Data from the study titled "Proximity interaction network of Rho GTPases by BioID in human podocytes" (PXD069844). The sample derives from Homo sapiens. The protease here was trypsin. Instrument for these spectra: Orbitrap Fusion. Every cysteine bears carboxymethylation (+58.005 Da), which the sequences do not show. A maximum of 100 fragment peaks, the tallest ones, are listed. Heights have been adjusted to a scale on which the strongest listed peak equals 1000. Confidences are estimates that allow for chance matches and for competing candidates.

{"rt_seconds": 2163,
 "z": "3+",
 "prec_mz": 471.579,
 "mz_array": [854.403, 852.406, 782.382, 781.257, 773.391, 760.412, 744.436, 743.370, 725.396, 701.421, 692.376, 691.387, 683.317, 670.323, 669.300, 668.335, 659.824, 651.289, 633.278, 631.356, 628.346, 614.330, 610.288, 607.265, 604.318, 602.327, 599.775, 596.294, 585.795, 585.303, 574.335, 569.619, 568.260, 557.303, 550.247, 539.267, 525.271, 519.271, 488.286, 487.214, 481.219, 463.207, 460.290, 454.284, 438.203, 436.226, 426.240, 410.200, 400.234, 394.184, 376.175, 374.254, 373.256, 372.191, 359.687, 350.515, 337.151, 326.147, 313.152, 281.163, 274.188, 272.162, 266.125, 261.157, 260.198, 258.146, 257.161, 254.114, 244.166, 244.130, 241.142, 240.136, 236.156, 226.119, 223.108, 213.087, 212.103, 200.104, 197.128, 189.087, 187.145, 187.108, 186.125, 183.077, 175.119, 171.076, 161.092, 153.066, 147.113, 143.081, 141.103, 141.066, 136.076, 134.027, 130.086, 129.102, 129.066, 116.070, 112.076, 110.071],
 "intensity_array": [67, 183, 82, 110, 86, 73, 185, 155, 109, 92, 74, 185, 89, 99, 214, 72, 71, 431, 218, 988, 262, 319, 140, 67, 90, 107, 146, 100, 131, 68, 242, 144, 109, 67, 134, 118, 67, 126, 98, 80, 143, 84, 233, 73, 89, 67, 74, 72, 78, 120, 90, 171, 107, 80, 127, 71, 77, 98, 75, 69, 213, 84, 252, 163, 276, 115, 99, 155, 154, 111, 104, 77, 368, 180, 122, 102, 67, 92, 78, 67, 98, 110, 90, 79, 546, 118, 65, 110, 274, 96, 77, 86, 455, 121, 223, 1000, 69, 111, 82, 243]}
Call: HQQSSTLGNSVVR, very high, 99%
Chemical formula: C57H97N21O21 | Monoisotopic mass: 1411.7168 Da | Intensity explained: 33% | Observed mass: 1411.715 Da
Interpreted peaks: Imm-H (110.07); y1 (175.12); y2-NH3 (257.16); b2 (266.13); internal TLG (272.16); y2 (274.19); b6-H2O^2 (326.15); internal LGNS (372.19); y3 (373.26); b3-H2O (376.18); b3 (394.18); y4 (460.29); b4-H2O (463.21); b4 (481.22); b5-H2O (550.25); y5-NH3 (557.30); y5 (574.34); y6-NH3 (614.33); y6 (631.36); b6-H2O (651.29); b6 (669.30); y7 (744.44); b7 (782.38)